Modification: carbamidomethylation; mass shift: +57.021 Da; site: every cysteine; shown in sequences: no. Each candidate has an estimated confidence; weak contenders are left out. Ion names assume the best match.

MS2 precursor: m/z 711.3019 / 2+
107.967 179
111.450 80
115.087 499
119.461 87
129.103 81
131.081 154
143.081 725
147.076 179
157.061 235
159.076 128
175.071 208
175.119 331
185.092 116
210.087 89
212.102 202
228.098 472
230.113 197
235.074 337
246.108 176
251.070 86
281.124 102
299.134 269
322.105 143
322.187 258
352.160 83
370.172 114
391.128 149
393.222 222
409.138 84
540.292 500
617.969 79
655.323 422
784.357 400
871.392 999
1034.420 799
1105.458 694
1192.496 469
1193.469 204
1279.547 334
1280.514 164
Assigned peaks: 175.119 y1 | 322.187 y2 | 393.222 y3 | 540.292 y4 | 655.323 y5 | 784.357 y6 | 871.392 y7 | 1034.420 y8 | 1105.458 y9 | 1192.496 y10 | 143.081 b2 | 230.113 b3 | 212.102 b3-H2O | 299.134 b4-H2O | 370.172 b5-H2O | 115.087 a2 | 131.081 internal-AS-CO | 147.076 internal-SS-CO | 157.061 internal-SS-H2O | 159.076 internal-AS | 175.071 internal-SS | 228.098 internal-ASS-H2O | 235.074 internal-AM[Dioxidation] | 246.108 internal-ASS | 251.070 internal-M[Dioxidation]S | 322.105 internal-SAM[Dioxidation] | 409.138 internal-SSAM[Dioxidation]
Putative peptide: AASSAM[Dioxidation]SEDFAFR (90%)
Modifications: dioxidation on M6
Formula: C59H88N16O23S
Error: -2.6 ppm
Share of listed intensity explained: 84%
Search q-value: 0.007
Precursor neutral mass: 1420.589 Da
Residues the ladder does not order: none

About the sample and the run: The study covers Physcomitrium patens and Arabidopsis thaliana. Protein cleavage by trypsin. The instrument in this experiment was Q Exactive.